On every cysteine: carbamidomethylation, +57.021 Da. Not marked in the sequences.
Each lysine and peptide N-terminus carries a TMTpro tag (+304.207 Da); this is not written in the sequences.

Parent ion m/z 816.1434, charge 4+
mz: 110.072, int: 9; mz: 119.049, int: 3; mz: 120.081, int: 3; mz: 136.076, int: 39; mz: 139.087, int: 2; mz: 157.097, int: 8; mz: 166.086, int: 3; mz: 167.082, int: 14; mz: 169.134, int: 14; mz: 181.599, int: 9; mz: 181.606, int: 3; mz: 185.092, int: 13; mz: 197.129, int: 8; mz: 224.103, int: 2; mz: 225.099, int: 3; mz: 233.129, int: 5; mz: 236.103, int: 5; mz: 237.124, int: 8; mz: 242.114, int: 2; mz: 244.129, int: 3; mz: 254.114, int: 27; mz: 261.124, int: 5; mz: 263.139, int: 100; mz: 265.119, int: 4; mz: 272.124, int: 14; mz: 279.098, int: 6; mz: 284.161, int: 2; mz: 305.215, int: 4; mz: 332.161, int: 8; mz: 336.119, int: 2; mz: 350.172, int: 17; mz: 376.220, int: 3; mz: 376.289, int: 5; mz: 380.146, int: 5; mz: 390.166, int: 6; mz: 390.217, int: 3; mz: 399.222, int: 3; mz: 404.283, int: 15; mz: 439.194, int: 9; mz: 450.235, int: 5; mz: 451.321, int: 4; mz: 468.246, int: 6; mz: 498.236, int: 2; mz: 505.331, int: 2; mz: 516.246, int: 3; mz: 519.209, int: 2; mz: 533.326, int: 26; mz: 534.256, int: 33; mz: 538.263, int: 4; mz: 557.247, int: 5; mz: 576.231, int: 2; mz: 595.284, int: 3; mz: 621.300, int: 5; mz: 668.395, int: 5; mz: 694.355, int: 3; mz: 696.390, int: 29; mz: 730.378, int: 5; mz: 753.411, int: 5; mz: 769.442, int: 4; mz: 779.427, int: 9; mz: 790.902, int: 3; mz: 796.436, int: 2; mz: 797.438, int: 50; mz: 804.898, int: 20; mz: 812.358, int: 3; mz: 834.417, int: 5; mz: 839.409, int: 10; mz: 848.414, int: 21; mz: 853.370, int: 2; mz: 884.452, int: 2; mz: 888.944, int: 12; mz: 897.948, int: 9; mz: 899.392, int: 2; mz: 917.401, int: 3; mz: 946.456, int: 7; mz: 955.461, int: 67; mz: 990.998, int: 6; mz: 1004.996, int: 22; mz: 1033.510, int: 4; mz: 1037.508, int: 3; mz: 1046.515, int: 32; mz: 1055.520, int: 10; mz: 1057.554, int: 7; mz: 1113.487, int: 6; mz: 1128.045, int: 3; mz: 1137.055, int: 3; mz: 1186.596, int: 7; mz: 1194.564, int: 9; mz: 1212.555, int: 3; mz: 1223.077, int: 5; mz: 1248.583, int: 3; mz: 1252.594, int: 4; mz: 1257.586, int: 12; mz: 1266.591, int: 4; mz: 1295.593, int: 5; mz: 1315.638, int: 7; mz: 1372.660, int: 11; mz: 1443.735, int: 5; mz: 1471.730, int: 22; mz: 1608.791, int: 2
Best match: VEYTPYEEGVHSVDVTYDGSPVPSSPF
Conf.: 0.99
Molecular formula: C142[13C]7H214N30[15N]2O50 | Calculated monoisotopic mass: 3260.5362 Da | Error: +2.5 ppm | Bonds covered: 23 of 26 | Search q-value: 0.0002 | Protein match: Filamin-A (Flna, Q8BTM8) | Residues: 1319-1345 | Observed mass: 3260.544 Da | Cleavage: one end was not made by the enzyme | Order not fixed by the main ion series: P5-Y6, P21-V22, P23-S24
Identified fragments: 166.086 = y1 +F; 263.139 = y2 +P; 350.172 = y3 +S; 534.256 = y5 +PS; 730.378 = y7 +PV; 404.283 = b1 +V; 533.326 = b2 +E; 696.390 = b3 +Y; 797.438 = b4 +T; 1057.554 = b6 +PY; 1186.596 = b7 +E; 1315.638 = b8 +E; 1372.660 = b9 +G; 1471.730 = b10 +V; 1608.791 = b11 +H; 804.898 = b11^2; 848.414 = b12^2 +S; 897.948 = b13^2 +V; 955.461 = b14^2 +D; 1004.996 = b15^2 +V; 1055.520 = b16^2 +T; 1137.055 = b17^2 +Y; 1194.564 = b18^2 +D; 1223.077 = b19^2 +G; 1266.591 = b20^2 +S; 332.161 = y3-H2O; 516.246 = y5-H2O; 779.427 = b4-H2O; 839.409 = b12-H2O^2; 888.944 = b13-H2O^2; 946.456 = b14-H2O^2; 1046.515 = b16-H2O^2; 1128.045 = b17-H2O^2; 1257.586 = b20-H2O^2; 376.289 = a1; 505.331 = a2; 668.395 = a3; 769.442 = a4; 1443.735 = a10; 157.097 = int GV; 167.082 = int SP-H2O; 169.134 = int PV-CO; 185.092 = int SP; 197.129 = int PV; 224.103 = int GSP-H2O; 225.099 = int HS; 233.129 = int PY-CO; 237.124 = int YT-CO; 242.114 = int GSP; 254.114 = int PSS-H2O; 261.124 = int PY; 265.119 = int YT; 272.124 = int PSS; 279.098 = int YD; 284.161 = int SPV; 336.119 = int YDG; 380.146 = int TYD; 390.166 = int PYE; 439.194 = int HSVD; 468.246 = int PVPSS; 519.209 = int PYEE; 576.231 = int PYEEG; 110.072 = imm(H); 120.081 = imm(F); 136.076 = imm(Y); 305.215 = intact tag

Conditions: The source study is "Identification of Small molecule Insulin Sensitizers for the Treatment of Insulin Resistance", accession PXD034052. The sample originates from Mus musculus. Recorded for this sample: multiplex: pooled TMTpro-16plex channels of mixed experimental conditions. Enzyme used for proteolysis: trypsin. The instrument was Orbitrap Eclipse, and the fragmentation method was HCD.